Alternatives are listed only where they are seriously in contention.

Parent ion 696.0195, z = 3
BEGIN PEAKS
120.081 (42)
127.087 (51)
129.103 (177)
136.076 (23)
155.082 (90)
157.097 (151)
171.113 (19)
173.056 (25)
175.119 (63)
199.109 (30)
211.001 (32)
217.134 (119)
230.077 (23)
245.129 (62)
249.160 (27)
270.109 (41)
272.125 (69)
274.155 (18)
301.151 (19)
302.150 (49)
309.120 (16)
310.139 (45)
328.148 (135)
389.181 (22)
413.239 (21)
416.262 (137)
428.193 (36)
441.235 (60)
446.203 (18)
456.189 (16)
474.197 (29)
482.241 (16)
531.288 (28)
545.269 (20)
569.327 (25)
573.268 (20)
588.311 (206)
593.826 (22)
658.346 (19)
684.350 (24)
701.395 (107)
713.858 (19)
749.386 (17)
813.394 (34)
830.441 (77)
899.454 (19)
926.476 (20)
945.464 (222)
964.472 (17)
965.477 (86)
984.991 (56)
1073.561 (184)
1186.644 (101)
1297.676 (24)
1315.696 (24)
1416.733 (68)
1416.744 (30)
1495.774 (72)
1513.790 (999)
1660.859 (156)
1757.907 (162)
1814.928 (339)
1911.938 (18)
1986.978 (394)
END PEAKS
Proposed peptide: VGDGPFPTELKDEIGDQIR
P(correct): 99%
Mods: none
Elemental formula: C91H144N24O32
Precursor error: -0.6 ppm
Matched intensity: 91%
Cleavages seen: 17 of 18
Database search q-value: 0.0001
Protein match: Adenylosuccinate synthetase (purA, P29726)
Organism: Bacillus subtilis
Observed mass: 2085.037 Da
Order not shown by the fragments: Q17-I18
Labelled peaks:
BEGIN PEAKS
120.081 (42) immonium F
127.087 (51) int(GP-CO)
129.103 (177) a2
136.076 (23) ?
155.082 (90) int(GP)
157.097 (151) b2
171.113 (19) int(IG)
173.056 (25) int(GD)
175.119 (63) y1
199.109 (30) int(PT)
211.001 (32) ?
217.134 (119) int(PF-CO)
230.077 (23) int(GDG)
245.129 (62) int(PF)
249.160 (27) ?
270.109 (41) int(DGP)
272.125 (69) b3
274.155 (18) ?
301.151 (19) ?
302.150 (49) int(GPF)
309.120 (16) ?
310.139 (45) int(PTE-H2O)
328.148 (135) int(PTE)
389.181 (22) ?
413.239 (21) ?
416.262 (137) y3
428.193 (36) ?
441.235 (60) int(PTEL)
446.203 (18) ?
456.189 (16) ?
474.197 (29) ?
482.241 (16) ?
531.288 (28) y4
545.269 (20) a6
569.327 (25) int(PTELK)
573.268 (20) b6
588.311 (206) y5
593.826 (22) y10(2+)
658.346 (19) y11(2+)
684.350 (24) ?
701.395 (107) y6
713.858 (19) ?
749.386 (17) ?
813.394 (34) ?
830.441 (77) y7
899.454 (19) y16-NH3(2+)
926.476 (20) ?
945.464 (222) y8
964.472 (17) ?
965.477 (86) y17(2+)
984.991 (56) y18-H2O(2+)
1073.561 (184) y9
1186.644 (101) y10
1297.676 (24) y11-H2O
1315.696 (24) y11
1416.733 (68) y12
1416.744 (30) ?
1495.774 (72) y13-H2O
1513.790 (999) y13
1660.859 (156) y14
1757.907 (162) y15
1814.928 (339) y16
1911.938 (18) b18
1986.978 (394) y18
END PEAKS

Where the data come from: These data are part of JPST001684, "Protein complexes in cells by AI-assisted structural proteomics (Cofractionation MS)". The sample analysed here came from Bacillus subtilis subsp. subtilis str. 168. Sample details: strain: 168. Proteins were proteolysed with trypsin. Spectra were acquired on Q Exactive.